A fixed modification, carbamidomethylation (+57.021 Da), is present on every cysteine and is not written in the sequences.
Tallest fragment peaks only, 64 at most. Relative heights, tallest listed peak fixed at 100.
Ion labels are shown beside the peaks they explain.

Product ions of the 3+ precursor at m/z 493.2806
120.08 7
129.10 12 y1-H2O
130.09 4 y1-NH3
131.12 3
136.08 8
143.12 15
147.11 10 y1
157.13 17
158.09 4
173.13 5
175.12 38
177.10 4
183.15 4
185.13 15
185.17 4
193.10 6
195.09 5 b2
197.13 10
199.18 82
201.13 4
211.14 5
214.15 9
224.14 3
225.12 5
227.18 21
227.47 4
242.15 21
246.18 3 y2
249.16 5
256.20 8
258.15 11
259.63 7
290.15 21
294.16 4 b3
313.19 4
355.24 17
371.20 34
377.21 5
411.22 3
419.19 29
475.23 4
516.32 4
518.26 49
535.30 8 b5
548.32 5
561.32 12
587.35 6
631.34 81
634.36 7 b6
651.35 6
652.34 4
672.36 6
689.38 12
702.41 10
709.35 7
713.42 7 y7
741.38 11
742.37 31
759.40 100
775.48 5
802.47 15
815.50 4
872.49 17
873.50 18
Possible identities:
  GHVIQVMGPVVDVK [90%]
Modifications: none; Calculated monoisotopic mass: 1476.8123 Da; Share of listed intensity explained: 7%; Bonds covered: 7 of 13; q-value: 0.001; Residues whose order the peaks leave open: G1-H2, I4-Q5, G8-D12

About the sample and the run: Enzyme: trypsin. MS2 spectra: HCD, acquired on Q Exactive HF.